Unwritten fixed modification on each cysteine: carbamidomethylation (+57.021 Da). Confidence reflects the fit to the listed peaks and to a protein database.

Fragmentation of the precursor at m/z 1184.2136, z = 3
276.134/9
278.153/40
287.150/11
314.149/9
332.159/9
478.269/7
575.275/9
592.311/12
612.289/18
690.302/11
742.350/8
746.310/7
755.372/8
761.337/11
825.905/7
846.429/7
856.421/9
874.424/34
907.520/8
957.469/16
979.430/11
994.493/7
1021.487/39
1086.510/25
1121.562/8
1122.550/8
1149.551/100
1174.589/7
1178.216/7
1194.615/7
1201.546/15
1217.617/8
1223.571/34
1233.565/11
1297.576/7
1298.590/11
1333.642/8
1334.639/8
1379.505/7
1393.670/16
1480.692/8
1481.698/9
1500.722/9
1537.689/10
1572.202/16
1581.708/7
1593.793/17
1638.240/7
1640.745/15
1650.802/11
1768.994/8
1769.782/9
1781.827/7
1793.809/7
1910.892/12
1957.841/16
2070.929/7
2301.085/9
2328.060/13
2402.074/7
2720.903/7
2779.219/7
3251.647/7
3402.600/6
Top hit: FRCPEALFQPSFLGMESCGIHETTYNSIMK [almost certain, 99%]
PTMs: only the fixed ones; Theoretical neutral mass: 3549.6189 Da; Mass error: +0.0 ppm; Matched intensity: 80%; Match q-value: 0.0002; Order not shown by the fragments: F1-E5, P10-S11, S17-C18, G19-I20, S27-I28, M29-K30
Fragment matches:
- 278.15: y2
- 478.27: y4
- 592.31: y5
- 755.37: y6
- 856.42: y7
- 957.47: y8
- 1086.51: y9
- 1223.57: y10
- 612.29: y10^2+
- 1393.67: y12
- 1640.75: y14
- 1769.78: y15
- 1957.84: y17
- 979.43: y17^2+
- 2070.93: y18
- 2402.07: y21
- 1201.55: y21^2+
- 690.30: b5
- 761.34: b6
- 874.42: b7
- 1021.49: b8
- 1149.55: b9
- 575.28: b9^2+
- 1333.64: b11
- 1480.69: b12
- 1593.79: b13
- 1650.80: b14
- 825.91: b14^2+
- 1781.83: b15
- 1910.89: b16
- 2328.06: b20
- 1297.58: b22^2+
- 287.15: b2-NH3
- 2779.22: b24-NH3
- 1572.20: b27-NH3^2+
- 846.43: a7
- 1121.56: a9
- 1178.22: p-H2O^3+
- 276.13: internal-FQ
- 314.15: internal-PSF-H2O
- 332.16: internal-PSF
- 1334.64: b11 M+1
- 1481.70: b12 M+1

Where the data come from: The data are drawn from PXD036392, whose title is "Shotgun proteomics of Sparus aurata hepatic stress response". Species: Sparus aurata. The sample: material: liver; trial: net handling; time: 45 days. Peptides were produced with trypsin as the protease. Spectra were acquired on Q Exactive.